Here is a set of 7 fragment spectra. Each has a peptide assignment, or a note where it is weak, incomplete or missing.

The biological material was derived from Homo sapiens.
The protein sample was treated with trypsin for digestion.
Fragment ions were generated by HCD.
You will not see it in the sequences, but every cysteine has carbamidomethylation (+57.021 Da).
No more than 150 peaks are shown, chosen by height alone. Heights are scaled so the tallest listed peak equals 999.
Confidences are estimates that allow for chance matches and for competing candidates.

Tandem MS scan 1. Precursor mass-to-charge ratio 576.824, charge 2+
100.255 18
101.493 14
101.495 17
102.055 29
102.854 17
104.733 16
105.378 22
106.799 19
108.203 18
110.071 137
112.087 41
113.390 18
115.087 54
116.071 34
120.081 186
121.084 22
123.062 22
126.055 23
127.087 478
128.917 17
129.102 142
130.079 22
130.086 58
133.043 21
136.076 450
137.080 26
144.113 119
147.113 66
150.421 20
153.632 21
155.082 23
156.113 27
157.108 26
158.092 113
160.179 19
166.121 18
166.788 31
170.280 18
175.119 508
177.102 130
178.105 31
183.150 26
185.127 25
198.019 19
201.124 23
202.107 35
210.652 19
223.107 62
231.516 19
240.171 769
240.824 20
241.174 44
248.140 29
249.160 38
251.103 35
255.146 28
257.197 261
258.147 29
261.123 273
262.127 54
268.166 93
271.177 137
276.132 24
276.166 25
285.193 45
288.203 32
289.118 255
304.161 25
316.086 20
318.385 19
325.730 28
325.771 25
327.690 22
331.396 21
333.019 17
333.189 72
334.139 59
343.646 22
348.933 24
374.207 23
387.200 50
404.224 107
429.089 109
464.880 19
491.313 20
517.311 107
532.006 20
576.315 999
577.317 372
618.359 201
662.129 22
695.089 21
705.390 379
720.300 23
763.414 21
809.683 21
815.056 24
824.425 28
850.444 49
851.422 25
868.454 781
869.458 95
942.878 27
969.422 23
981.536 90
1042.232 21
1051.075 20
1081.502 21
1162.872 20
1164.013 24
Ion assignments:
* 175.12 = y1
* 276.17 = y2
* 333.19 = y3
* 404.22 = y4
* 517.31 = y5
* 618.36 = y6
* 705.39 = y7
* 868.45 = y8
* 981.54 = y9
* 285.19 = b2
* 157.11 = y1-H2O
* 158.09 = y1-NH3
* 387.20 = y4-NH3
* 850.44 = y8-H2O
* 851.42 = y8-NH3
* 268.17 = b2-NH3
* 144.11 = a1
* 257.20 = a2
* 185.13 = LA internal
* 223.11 = YS-CO internal
* 251.10 = YS internal
* 112.09 = imm(R-NH3)
* 136.08 = imm(Y)
* 137.08 = imm(Y) isotope
* 869.46 = y8 isotope
Possible identities:
1. (+43.01)-KIYSTLAGTR (0.99)
Calculated mass: 1151.6299 Da | Explained intensity: 39% | Backbone bonds with an ion: 9 of 9 | Residues whose order the peaks leave open: none

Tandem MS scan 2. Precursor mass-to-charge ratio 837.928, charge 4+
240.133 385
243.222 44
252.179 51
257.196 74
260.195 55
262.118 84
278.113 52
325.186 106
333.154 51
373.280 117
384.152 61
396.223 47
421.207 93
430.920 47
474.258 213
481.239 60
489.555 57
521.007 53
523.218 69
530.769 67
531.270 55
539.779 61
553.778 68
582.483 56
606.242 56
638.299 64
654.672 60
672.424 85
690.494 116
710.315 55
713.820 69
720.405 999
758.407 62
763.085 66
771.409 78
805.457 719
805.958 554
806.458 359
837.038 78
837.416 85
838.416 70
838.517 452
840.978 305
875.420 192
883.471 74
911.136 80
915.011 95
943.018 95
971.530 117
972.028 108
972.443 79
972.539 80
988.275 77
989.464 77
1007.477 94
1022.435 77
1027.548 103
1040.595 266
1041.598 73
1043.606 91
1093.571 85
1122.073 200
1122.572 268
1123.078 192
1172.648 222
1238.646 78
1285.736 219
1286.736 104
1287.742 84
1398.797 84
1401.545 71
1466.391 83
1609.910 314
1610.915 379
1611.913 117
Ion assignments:
* 260.20 = y2
* 373.28 = y3
* 672.42 = y6
* 1043.61 = y9
* 1172.65 = y10
* 1285.74 = y11
* 1398.80 = y12
* 1609.91 = y14
* 805.46 = y14 2+
* 840.98 = y15 2+
* 943.02 = y17 2+
* 971.53 = y18 2+
* 1093.57 = y20 2+
* 1122.07 = y21 2+
* 421.21 = b3
* 1007.48 = b9
* 553.78 = b10 2+
* 1027.55 = y19-NH3 2+
* 240.13 = b2-H2O
* 875.42 = b8-H2O
* 989.46 = b9-H2O
* 262.12 = GGF internal
* 325.19 = PNI internal
* 333.15 = GGFA internal
* 396.22 = APNI internal
* 805.96 = y14 2+ isotope
* 806.46 = y14 2+ 2nd isotope
* 972.03 = y18 2+ isotope
* 1122.57 = y21 2+ isotope
* 1123.08 = y21 2+ 2nd isotope
* 1286.74 = y11 isotope
* 1287.74 = y11 2nd isotope
* 1610.92 = y14 isotope
* 1611.91 = y14 2nd isotope
Possible identities:
1. EKYGKDATNVGDEGGFAPNILENKEGLELLK (0.99)
Calculated mass: 3347.6885 Da | Explained intensity: 58% | Backbone bonds with an ion: 15 of 30 | Species: Homo sapiens | Residues whose order the peaks leave open: E1-Y3, G4-N9, D12-E13, G15-F16, P18-N19, N23-E25, G26-E28, L30-K31

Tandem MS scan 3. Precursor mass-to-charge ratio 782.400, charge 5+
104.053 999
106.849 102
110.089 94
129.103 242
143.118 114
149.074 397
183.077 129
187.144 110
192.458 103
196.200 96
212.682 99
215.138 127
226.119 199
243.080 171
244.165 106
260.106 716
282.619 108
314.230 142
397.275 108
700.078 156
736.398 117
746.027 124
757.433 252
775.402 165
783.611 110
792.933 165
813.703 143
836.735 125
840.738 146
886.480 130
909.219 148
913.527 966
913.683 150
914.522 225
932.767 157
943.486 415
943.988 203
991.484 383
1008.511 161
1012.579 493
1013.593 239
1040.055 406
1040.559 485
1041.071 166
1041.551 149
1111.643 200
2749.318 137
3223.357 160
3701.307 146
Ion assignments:
* 244.17 = y2
* 757.43 = y6
* 913.53 = y8
* 1012.58 = y9
* 1111.64 = y10
* 1040.06 = y18 2+
* 260.11 = b2
* 932.77 = b23 3+
* 129.10 = y1-H2O
* 243.08 = b2-NH3
* 187.14 = LT-CO internal
* 215.14 = LT internal
* 226.12 = PQ internal
* 104.05 = imm(M)
* 914.52 = y8 isotope
* 1040.56 = y18 2+ isotope
Possible identities:
1. MQQENMKPQEQLTLEPYERDHAVVVGVYRPPPK picked at isotope +1 (0.60)

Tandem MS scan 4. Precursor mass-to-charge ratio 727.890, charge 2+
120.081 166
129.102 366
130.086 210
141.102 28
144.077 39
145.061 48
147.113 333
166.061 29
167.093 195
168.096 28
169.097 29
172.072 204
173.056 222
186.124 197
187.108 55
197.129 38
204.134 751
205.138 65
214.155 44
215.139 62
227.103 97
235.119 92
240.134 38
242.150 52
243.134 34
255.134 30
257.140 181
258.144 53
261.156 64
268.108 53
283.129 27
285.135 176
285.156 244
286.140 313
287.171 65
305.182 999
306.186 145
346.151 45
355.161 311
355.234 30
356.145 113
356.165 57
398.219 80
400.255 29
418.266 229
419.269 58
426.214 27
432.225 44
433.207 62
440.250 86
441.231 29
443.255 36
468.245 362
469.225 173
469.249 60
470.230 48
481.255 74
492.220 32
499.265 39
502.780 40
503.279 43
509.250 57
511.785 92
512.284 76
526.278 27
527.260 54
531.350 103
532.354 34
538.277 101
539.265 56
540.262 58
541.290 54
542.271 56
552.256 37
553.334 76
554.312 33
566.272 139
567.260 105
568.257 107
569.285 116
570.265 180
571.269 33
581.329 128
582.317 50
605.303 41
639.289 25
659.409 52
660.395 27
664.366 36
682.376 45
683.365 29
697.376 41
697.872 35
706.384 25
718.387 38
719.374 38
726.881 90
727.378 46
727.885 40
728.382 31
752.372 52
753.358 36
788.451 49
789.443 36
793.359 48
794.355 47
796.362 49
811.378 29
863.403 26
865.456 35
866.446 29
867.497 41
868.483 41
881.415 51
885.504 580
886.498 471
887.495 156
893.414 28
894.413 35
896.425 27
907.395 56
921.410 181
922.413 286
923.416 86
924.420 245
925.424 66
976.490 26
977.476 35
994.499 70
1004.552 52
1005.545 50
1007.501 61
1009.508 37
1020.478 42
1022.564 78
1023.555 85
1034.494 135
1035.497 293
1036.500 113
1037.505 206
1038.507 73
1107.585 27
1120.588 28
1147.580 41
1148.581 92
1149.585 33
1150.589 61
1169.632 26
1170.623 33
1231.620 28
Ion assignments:
* 147.11 = y1
* 204.13 = y2
* 305.18 = y3
* 418.27 = y4
* 531.35 = y5
* 659.41 = y6
* 788.45 = y7
* 885.50 = y8
* 443.26 = y8 2+
* 1022.56 = y9
* 511.79 = y9 2+
* 1169.63 = y10
* 173.06 = b1
* 286.14 = b2
* 433.21 = b3
* 570.27 = b4
* 796.36 = b6
* 924.42 = b7
* 1037.51 = b8
* 1150.59 = b9
* 129.10 = y1-H2O
* 130.09 = y1-NH3
* 186.12 = y2-H2O
* 187.11 = y2-NH3
* 287.17 = y3-H2O
* 400.26 = y4-H2O
* 867.50 = y8-H2O
* 868.48 = y8-NH3
* 1004.55 = y9-H2O
* 502.78 = y9-H2O 2+
* 552.26 = b4-H2O
* 907.40 = b7-NH3
* 1020.48 = b8-NH3
* 145.06 = a1
* 542.27 = a4
* 896.43 = a7
* 1009.51 = a8
* 719.37 = precursor-NH3 2+
* 727.89 = precursor 2+
* 197.13 = IT-H2O internal
* 214.16 = QL-CO internal
* 215.14 = IT internal
* 227.10 = PE internal
* 235.12 = HP internal
* 242.15 = QL internal
* 257.14 = FH-CO internal
* 285.14 = FH internal
* 355.16 = PEQ internal
* 355.23 = QLI internal
* 398.22 = LFH internal
* 468.25 = PEQL internal
* 492.22 = HPEQ internal
* 581.33 = PEQLI internal
* 682.38 = PEQLIT internal
* 120.08 = imm(F)
* 205.14 = y2 isotope
* 258.14 = FH-CO internal isotope
* 306.19 = y3 isotope
* 356.17 = PEQ internal isotope
* 419.27 = y4 isotope
* 469.25 = PEQL internal isotope
* 503.28 = y9-H2O 2+ isotope
* 512.28 = y9 2+ isotope
* 532.35 = y5 isotope
* 571.27 = b4 isotope
* 728.38 = precursor 2+ isotope
* 925.42 = b7 isotope
* 1038.51 = b8 isotope
Possible identities:
1. (+43.01)-Q(+0.98)LFHPEQLITGK (0.75)
2. (+43.01)-Q(+0.98)IFHPEQLITGK (0.15)

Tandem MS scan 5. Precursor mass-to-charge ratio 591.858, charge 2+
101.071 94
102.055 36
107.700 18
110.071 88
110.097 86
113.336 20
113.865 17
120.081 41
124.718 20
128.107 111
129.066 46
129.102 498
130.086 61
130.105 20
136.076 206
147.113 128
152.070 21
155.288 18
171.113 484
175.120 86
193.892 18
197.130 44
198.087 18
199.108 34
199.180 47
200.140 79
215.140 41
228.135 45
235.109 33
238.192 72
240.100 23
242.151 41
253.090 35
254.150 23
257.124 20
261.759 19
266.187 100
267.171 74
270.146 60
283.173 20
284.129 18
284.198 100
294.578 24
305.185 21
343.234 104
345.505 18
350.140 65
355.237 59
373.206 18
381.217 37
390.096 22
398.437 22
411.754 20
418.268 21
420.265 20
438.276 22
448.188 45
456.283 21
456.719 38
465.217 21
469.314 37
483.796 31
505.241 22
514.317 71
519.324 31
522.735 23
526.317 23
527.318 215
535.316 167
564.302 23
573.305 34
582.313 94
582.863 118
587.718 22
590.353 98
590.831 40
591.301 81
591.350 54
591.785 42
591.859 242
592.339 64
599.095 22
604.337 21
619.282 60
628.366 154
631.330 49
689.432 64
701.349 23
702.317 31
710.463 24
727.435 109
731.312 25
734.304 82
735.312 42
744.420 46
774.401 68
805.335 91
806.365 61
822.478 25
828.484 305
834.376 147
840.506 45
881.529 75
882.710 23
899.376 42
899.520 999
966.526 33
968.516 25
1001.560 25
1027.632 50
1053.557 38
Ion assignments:
* 147.11 = y1
* 343.23 = y3
* 527.32 = y5
* 628.37 = y6
* 727.44 = y7
* 828.48 = y8
* 899.52 = y9
* 514.32 = y10 2+
* 284.20 = b2
* 355.24 = b3
* 456.28 = b4
* 129.10 = y1-H2O
* 130.09 = y1-NH3
* 266.19 = b2-H2O
* 267.17 = b2-NH3
* 438.28 = b4-H2O
* 822.48 = b8-H2O
* 128.11 = a1
* 591.86 = precursor 2+
* 373.21 = ATVT internal
* 130.11 = y1-H2O isotope
Possible identities:
1. (+42.01)-LKATVTPSPVK (0.99)
Calculated mass: 1181.7020 Da | Explained intensity: 43% | Backbone bonds with an ion: 8 of 10 | Species: Homo sapiens | Residues whose order the peaks leave open: P7-S8, P9-V10

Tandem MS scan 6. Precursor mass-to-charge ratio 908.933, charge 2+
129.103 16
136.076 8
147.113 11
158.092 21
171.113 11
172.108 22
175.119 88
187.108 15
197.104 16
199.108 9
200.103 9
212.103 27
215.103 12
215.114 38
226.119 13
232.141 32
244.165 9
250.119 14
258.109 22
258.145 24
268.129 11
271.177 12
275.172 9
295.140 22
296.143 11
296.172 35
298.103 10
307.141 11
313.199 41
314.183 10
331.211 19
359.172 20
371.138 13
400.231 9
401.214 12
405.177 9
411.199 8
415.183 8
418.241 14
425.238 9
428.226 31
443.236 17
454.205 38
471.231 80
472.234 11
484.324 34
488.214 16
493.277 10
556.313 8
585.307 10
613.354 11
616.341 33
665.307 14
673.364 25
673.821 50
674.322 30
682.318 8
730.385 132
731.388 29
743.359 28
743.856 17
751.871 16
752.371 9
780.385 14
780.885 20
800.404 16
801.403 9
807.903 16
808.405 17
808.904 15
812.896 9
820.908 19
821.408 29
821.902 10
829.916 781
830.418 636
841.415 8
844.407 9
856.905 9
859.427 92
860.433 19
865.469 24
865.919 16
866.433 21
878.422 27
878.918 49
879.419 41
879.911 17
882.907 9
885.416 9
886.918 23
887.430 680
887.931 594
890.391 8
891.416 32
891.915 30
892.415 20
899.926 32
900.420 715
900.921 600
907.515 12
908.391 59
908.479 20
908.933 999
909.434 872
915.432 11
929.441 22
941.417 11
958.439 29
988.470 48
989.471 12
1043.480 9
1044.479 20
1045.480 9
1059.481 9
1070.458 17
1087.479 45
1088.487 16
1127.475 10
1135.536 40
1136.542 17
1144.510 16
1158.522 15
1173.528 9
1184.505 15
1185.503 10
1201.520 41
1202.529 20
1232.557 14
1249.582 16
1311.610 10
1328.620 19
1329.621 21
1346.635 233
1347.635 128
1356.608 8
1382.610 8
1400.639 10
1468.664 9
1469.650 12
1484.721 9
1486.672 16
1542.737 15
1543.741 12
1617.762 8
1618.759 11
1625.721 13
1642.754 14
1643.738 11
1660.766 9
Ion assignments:
* 175.12 = y1
* 232.14 = y2
* 331.21 = y3
* 418.24 = y4
* 616.34 = y6
* 673.36 = y7
* 730.39 = y8
* 859.43 = y9
* 988.47 = y10
* 1135.54 = y11
* 1249.58 = y12
* 1346.64 = y13
* 673.82 = y13 2+
* 751.87 = y14 2+
* 780.39 = y15 2+
* 829.92 = y16 2+
* 258.11 = b2
* 471.23 = b4
* 958.44 = b8
* 1087.48 = b9
* 1144.51 = b10
* 1201.52 = b11
* 1642.75 = b16
* 158.09 = y1-NH3
* 215.11 = y2-NH3
* 313.20 = y3-H2O
* 314.18 = y3-NH3
* 400.23 = y4-H2O
* 401.21 = y4-NH3
* 841.42 = y9-H2O
* 1232.56 = y12-NH3
* 1328.62 = y13-H2O
* 1484.72 = y14-H2O
* 743.36 = y14-NH3 2+
* 1542.74 = y15-NH3
* 820.91 = y16-H2O 2+
* 821.41 = y16-NH3 2+
* 454.21 = b4-NH3
* 665.31 = b6-NH3
* 941.42 = b8-NH3
* 1070.46 = b9-NH3
* 1127.48 = b10-NH3
* 1184.51 = b11-NH3
* 1382.61 = b13-NH3
* 1625.72 = b16-NH3
* 443.24 = a4
* 1059.48 = a9
* 1173.53 = a11
* 899.93 = precursor-H2O 2+
* 900.42 = precursor-NH3 2+
* 908.93 = precursor 2+
* 171.11 = PT-CO internal
* 187.11 = SV internal
* 199.11 = PT internal
* 212.10 = PN internal
* 359.17 = PNF internal
* 488.21 = PNFE internal
* 472.23 = b4 isotope
* 674.32 = y13 2+ isotope
* 731.39 = y8 isotope
* 743.86 = y14-NH3 2+ isotope
* 752.37 = y14 2+ isotope
* 780.89 = y15 2+ isotope
* 830.42 = y16 2+ isotope
* 860.43 = y9 isotope
* 900.92 = precursor-NH3 2+ isotope
* 909.43 = precursor 2+ isotope
* 989.47 = y10 isotope
* 1088.49 = b9 isotope
* 1136.54 = y11 isotope
* 1185.50 = b11-NH3 isotope
* 1202.53 = b11 isotope
* 1329.62 = y13-H2O isotope
* 1347.64 = y13 isotope
* 1543.74 = y15-NH3 isotope
Possible identities:
1. (+43.01)-DVGRPNFEEGGPTSVGR (0.99)
Calculated mass: 1815.8500 Da | Explained intensity: 73% | Backbone bonds with an ion: 15 of 16 | Species: Homo sapiens | Residues whose order the peaks leave open: P12-T13

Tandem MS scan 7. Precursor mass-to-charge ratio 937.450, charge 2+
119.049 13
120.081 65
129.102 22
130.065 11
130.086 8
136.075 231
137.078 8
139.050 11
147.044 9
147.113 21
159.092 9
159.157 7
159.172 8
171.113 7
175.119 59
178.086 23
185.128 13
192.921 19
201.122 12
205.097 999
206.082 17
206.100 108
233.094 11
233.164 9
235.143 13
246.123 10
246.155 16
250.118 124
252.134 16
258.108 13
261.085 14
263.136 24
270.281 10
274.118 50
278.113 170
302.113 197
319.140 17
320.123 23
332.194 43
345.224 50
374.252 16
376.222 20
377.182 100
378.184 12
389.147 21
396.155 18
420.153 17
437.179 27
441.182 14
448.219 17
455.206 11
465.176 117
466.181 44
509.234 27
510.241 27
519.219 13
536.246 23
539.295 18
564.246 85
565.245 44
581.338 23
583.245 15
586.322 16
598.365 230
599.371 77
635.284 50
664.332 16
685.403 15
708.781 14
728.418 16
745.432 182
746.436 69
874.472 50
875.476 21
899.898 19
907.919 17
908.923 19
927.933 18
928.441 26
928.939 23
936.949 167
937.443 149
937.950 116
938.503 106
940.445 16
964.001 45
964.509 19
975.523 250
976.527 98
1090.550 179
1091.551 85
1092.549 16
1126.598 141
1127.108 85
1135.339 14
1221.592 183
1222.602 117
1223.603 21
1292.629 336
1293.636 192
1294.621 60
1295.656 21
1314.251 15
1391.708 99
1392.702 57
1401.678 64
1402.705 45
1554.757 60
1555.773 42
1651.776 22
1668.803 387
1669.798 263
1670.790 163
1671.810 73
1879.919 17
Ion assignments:
* 175.12 = y1
* 246.16 = y2
* 345.22 = y3
* 598.37 = y6
* 745.43 = y7
* 874.47 = y8
* 975.52 = y9
* 1090.55 = y10
* 1221.59 = y11
* 1292.63 = y12
* 1391.71 = y13
* 1554.76 = y14
* 1668.80 = y15
* 206.08 = b1
* 320.12 = b2
* 581.34 = y6-NH3
* 1651.78 = y15-NH3
* 302.11 = b2-H2O
* 465.18 = b3-H2O
* 564.25 = b4-H2O
* 635.28 = b5-H2O
* 178.09 = a1
* 928.44 = precursor-H2O 2+
* 937.44 = precursor 2+
* 171.11 = VA internal
* 235.14 = YV-CO internal
* 250.12 = NY-CO internal
* 263.14 = YV internal
* 278.11 = NY internal
* 377.18 = NYV internal
* 448.22 = NYVA internal
* 120.08 = imm(F)
* 136.08 = imm(Y)
* 137.08 = imm(Y) isotope
* 378.18 = NYV internal isotope
* 466.18 = b3-H2O isotope
* 565.25 = b4-H2O isotope
* 599.37 = y6 isotope
* 746.44 = y7 isotope
* 875.48 = y8 isotope
* 928.94 = precursor-H2O 2+ isotope
* 937.95 = precursor 2+ isotope
* 976.53 = y9 isotope
* 1091.55 = y10 isotope
* 1092.55 = y10 2nd isotope
* 1222.60 = y11 isotope
* 1223.60 = y11 2nd isotope
* 1293.64 = y12 isotope
* 1392.70 = y13 isotope
* 1555.77 = y14 isotope
* 1669.80 = y15 isotope
* 1670.79 = y15 2nd isotope
Possible identities:
1. (+42.01)-YNYVAMDTEFPGVVAR (0.90)
Calculated mass: 1872.8716 Da | Explained intensity: 64% | Backbone bonds with an ion: 13 of 15 | Species: Homo sapiens | Residues whose order the peaks leave open: P11-V13